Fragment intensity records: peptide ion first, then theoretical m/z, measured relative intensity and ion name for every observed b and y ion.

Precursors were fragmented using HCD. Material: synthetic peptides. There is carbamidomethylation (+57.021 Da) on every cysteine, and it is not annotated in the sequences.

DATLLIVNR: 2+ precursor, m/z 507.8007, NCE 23
175.1190 / 2.00% "y(1)+"
187.0713 / 13.00% "b(2)+"
288.1190 / 34.01% "b(3)+"
289.1619 / 10.00% "y(2)+"
307.7029 / 2.00% "y(5)++"
364.2449 / 3.00% "y(6)++"
388.2303 / 38.99% "y(3)+"
401.2031 / 24.00% "b(4)+"
414.7687 / 13.00% "y(7)++"
501.3144 / 81.01% "y(4)+"
514.2871 / 24.00% "b(5)+"
614.3984 / 100.00% "y(5)+"
627.3712 / 7.00% "b(6)+"
726.4396 / 2.00% "b(7)+"
727.4825 / 35.01% "y(6)+"
828.5302 / 16.00% "y(7)+"

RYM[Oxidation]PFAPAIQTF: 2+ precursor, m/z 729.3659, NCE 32
166.0863 / 37.01% "y(1)+"
267.1339 / 48.00% "y(2)+"
320.1717 / 2.00% "b(2)+"
391.6863 / 17.00% "b(6)++"
395.1925 / 7.00% "y(3)+"
440.2127 / 21.00% "b(7)++"
467.2071 / 16.00% "b(3)+"
475.7313 / 8.00% "b(8)++"
532.2733 / 1.00% "b(9)++"
646.8264 / 3.00% "b(11)++"
676.3665 / 9.00% "y(6)+"
711.3283 / 15.00% "b(5)+"
747.4036 / 1.00% "y(7)+"
782.3654 / 93.99% "b(6)+"
879.4182 / 1.00% "b(7)+"
950.4553 / 100.00% "b(8)+"
1063.5393 / 62.99% "b(9)+"
1191.5979 / 23.00% "b(10)+"

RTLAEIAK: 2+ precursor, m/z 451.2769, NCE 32
147.1128 / 32.01% "y(1)+"
218.1499 / 27.00% "y(2)+"
286.1635 / 2.00% "b(5)++"
331.2340 / 7.00% "y(3)+"
371.2401 / 3.00% "b(3)+"
442.2773 / 13.00% "b(4)+"
460.2766 / 1.00% "y(4)+"
571.3198 / 100.00% "b(5)+"
684.4039 / 43.99% "b(6)+"
745.4454 / 2.00% "y(7)+"
755.4410 / 32.01% "b(7)+"

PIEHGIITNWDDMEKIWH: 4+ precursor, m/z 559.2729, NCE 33
156.0768 / 100.00% "y(1)+"
211.1441 / 8.00% "b(2)+"
239.1264 / 25.00% "b(4)++"
267.6372 / 33.01% "b(5)++"
292.1712 / 4.00% "y(4)++"
324.1792 / 24.00% "b(6)++"
340.1867 / 8.00% "b(3)+"
342.1561 / 39.99% "y(2)+"
380.7213 / 8.00% "b(7)++"
431.2451 / 3.00% "b(8)++"
455.2401 / 17.00% "y(3)+"
477.2456 / 9.00% "b(4)+"
479.7262 / 12.00% "y(7)++"
488.2665 / 6.00% "b(9)++"
534.2671 / 71.00% "b(5)+"
537.2397 / 11.00% "y(8)++"
581.3062 / 2.00% "b(10)++"
583.3351 / 14.00% "y(4)+"
630.2793 / 22.00% "y(9)++"
632.3017 / 3.00% "y(15)+++"
647.3511 / 62.01% "b(6)+"
675.3159 / 1.00% "y(16)+++"
687.3008 / 16.00% "y(10)++"
696.3331 / 3.00% "b(12)++"
712.3777 / 12.00% "y(5)+"
713.0106 / 2.00% "y(17)+++"
737.8246 / 21.00% "y(11)++"
760.4352 / 13.00% "b(7)+"
794.3666 / 7.00% "y(12)++"
843.4182 / 8.00% "y(6)+"
861.4828 / 2.00% "b(8)+"
879.4194 / 1.00% "y(14)++"
890.4222 / 2.00% "b(15)++"
958.4451 / 9.00% "y(7)+"
975.5258 / 5.00% "b(9)+"
1073.4720 / 15.00% "y(8)+"
1259.5514 / 6.00% "y(9)+"

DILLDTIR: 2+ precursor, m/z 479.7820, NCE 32
175.1190 / 17.19% "y(1)+"
229.1183 / 46.88% "b(2)+"
288.2030 / 4.69% "y(2)+"
342.2024 / 12.50% "b(3)+"
365.7265 / 1.56% "y(6)++"
389.2507 / 25.00% "y(3)+"
504.2776 / 57.81% "y(4)+"
617.3617 / 79.69% "y(5)+"
730.4457 / 100.00% "y(6)+"

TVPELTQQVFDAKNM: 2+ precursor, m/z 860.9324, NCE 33
150.0583 / 13.00% "y(1)+"
201.1234 / 49.00% "b(2)+"
264.1013 / 68.02% "y(2)+"
298.1761 / 3.00% "b(3)+"
392.1962 / 68.02% "y(3)+"
427.2187 / 3.00% "b(4)+"
463.2333 / 66.99% "y(4)+"
540.3028 / 6.00% "b(5)+"
578.2603 / 43.99% "y(5)+"
641.3505 / 4.00% "b(6)+"
725.3287 / 68.99% "y(6)+"
760.8743 / 100.00% "y(13)++"
769.4091 / 3.00% "b(7)+"
824.3971 / 28.00% "y(7)+"
952.4557 / 25.00% "y(8)+"
1080.5143 / 23.00% "y(9)+"
1181.5619 / 52.00% "y(10)+"
1258.6313 / 6.00% "b(11)+"
1294.6460 / 32.01% "y(11)+"
1423.6886 / 13.00% "y(12)+"
1520.7413 / 50.98% "y(13)+"

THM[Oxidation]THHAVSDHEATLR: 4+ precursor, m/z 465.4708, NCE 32
175.1190 / 23.94% "y(1)+"
195.1290 / 1.41% "y(3)++"
239.1139 / 49.29% "b(2)+"
288.2030 / 8.45% "y(2)+"
310.1543 / 2.82% "y(8)+++"
312.6316 / 2.82% "b(5)++"
363.6983 / 26.76% "y(6)++"
381.1610 / 14.09% "b(6)++"
386.1493 / 8.45% "b(3)+"
389.2507 / 28.17% "y(3)+"
412.5424 / 45.07% "y(11)+++"
416.6796 / 12.67% "b(7)++"
421.2118 / 5.63% "y(7)++"
458.2287 / 11.27% "y(12)+++"
460.2878 / 100.00% "y(4)+"
464.7278 / 16.91% "y(8)++"
466.2138 / 12.67% "b(8)++"
467.1985 / 5.63% "b(12)+++"
487.1969 / 4.23% "b(4)+"
490.8775 / 2.82% "b(13)+++"
491.9113 / 4.23% "y(13)+++"
509.7298 / 2.82% "b(9)++"
514.2620 / 26.76% "y(9)++"
540.9231 / 21.13% "y(14)+++"
549.7805 / 39.43% "y(10)++"
567.2433 / 40.84% "b(10)++"
586.6094 / 7.04% "y(15)+++"
589.3304 / 76.07% "y(5)+"
618.3100 / 22.53% "y(11)++"
624.2559 / 9.86% "b(5)+"
635.7727 / 4.23% "b(11)++"
686.8395 / 1.41% "y(12)++"
726.3893 / 12.67% "y(6)+"
841.4163 / 4.23% "y(7)+"
928.4483 / 12.67% "y(8)+"
1027.5167 / 7.04% "y(9)+"
1098.5538 / 2.82% "y(10)+"
1133.4792 / 2.82% "b(10)+"